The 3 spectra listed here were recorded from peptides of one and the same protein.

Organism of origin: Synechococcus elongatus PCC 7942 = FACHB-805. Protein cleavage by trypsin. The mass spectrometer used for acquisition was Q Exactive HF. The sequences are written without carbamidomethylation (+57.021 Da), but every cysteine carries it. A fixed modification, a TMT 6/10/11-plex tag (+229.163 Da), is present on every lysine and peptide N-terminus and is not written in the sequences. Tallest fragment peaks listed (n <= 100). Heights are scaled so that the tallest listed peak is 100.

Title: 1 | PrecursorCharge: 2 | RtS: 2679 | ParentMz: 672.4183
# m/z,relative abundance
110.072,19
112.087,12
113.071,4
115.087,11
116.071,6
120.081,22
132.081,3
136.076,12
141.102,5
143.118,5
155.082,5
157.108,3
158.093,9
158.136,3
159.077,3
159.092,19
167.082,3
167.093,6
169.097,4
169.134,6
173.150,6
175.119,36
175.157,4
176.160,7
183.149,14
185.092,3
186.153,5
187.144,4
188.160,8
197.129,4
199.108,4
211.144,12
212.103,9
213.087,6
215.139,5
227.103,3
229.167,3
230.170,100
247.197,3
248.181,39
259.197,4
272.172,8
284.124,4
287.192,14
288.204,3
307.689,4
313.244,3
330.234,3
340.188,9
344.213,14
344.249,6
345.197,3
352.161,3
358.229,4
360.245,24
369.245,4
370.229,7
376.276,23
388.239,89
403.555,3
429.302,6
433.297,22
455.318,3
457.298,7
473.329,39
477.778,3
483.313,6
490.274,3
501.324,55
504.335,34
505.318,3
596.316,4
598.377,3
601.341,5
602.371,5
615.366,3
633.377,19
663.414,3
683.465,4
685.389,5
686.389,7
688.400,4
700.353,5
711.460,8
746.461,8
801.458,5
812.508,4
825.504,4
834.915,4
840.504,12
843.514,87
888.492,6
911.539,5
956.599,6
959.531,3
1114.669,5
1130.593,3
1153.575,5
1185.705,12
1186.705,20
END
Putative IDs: {"GTIPLEAGK": "confident"}
Annotation:
376.276	y_1
433.297	y_2
504.335	y_3
633.377	y_4
746.461	y_5
843.514	y_6
956.599	y_7
287.192	b_1
388.239	b_2
501.324	b_3
598.377	b_4
711.460	b_5
840.504	b_6
911.539	b_7
615.366	y_4-H2O
825.504	y_6-H2O
370.229	b_2-H2O
483.313	b_3-H2O
259.197	a_1
360.245	a_2
473.329	a_3
683.465	a_5
812.508	a_6
663.414	p-H2O++
183.149	int. IP-CO
187.144	int. TI-CO
197.129	int. TI-H2O
211.144	int. IP
215.139	int. TI
340.188	int. PLE
230.170	cleaved tag

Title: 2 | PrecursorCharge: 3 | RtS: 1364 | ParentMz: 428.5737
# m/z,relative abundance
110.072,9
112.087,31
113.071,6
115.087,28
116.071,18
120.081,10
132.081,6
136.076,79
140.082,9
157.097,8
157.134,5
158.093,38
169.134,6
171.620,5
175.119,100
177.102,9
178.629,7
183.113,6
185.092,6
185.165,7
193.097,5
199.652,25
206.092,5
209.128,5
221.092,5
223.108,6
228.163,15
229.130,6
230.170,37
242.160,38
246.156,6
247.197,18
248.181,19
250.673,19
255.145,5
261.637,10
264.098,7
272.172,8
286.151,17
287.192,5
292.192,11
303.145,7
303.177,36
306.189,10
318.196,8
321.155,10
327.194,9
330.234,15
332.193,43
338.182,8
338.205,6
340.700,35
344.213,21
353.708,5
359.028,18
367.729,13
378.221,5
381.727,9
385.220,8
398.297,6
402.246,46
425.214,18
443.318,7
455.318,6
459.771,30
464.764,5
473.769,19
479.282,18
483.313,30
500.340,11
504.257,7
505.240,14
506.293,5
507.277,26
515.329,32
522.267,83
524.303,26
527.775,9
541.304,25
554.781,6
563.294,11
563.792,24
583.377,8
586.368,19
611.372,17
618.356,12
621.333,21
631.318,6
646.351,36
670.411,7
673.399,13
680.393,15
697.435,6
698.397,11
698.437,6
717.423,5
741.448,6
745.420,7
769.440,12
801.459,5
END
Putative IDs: {"GGYRVPSYR": "confident"}
Annotation:
175.119	y_1
338.182	y_2
425.214	y_3
522.267	y_4
261.637	y_4++
621.333	y_5
287.192	b_1
344.213	b_2
507.277	b_3
332.193	b_4++
381.727	b_5++
473.769	b_7++
158.093	y_1-NH3
321.155	y_2-NH3
504.257	y_4-H2O
505.240	y_4-NH3
646.351	b_4-NH3
745.420	b_5-NH3
464.764	b_7-H2O++
479.282	a_3
112.087	Imm-R-NH3
136.076	Imm-Y
230.170	cleaved tag

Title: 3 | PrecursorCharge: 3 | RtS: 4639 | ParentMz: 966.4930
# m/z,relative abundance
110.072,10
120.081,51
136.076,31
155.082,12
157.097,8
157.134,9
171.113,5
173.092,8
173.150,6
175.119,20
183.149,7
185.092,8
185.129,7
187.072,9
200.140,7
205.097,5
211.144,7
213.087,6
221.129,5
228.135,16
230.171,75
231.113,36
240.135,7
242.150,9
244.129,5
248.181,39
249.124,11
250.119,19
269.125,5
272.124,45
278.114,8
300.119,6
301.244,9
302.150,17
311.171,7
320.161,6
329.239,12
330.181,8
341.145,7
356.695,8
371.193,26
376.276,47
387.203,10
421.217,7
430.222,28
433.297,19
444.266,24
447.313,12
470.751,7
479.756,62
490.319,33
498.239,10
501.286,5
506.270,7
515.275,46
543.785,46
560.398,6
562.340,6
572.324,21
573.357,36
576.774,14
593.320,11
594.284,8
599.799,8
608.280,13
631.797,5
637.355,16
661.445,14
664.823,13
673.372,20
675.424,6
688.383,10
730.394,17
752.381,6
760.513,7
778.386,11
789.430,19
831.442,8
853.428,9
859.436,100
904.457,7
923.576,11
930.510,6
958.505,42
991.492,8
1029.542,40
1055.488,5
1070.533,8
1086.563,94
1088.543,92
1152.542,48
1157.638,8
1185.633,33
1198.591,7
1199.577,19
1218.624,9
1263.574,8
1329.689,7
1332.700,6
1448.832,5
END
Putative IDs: {"VDGATGEVAGVFTAIQPSDTDM[+15.9949]GGK": "confident"}
Annotation:
376.276	y_1
433.297	y_2
490.319	y_3
637.355	y_4
752.381	y_5
853.428	y_6
1055.488	y_8
1152.542	y_9
576.774	y_9++
329.239	b_1
444.266	b_2
501.286	b_3
572.324	b_4
673.372	b_5
730.394	b_6
859.436	b_7
958.505	b_8
1029.542	b_9
1086.563	b_10
1185.633	b_11
1332.700	b_12
573.357	y_4-CH4SO
688.383	y_5-CH4SO
789.430	y_6-CH4SO
904.457	y_7-CH4SO
991.492	y_8-CH4SO
1088.543	y_9-CH4SO
1263.574	y_10-NH3
631.797	y_10-H2O++
1329.689	y_11-CH4SO
301.244	a_1
831.442	a_7
930.510	a_8
1157.638	a_11
228.135	int. VAG
300.119	int. PSD
302.150	int. FTA-H2O
320.161	int. FTA
120.081	Imm-F
230.171	cleaved tag

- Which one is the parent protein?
  Photosystem II extrinsic protein O (psbO, P11472).

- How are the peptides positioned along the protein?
  GTIPLEAGK (56-64), GGYRVPSYR (172-180), VDGATGEVAGVFTAIQPSDTDMGGK (233-257).

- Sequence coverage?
  16% coverage, from 43 of 277 residues.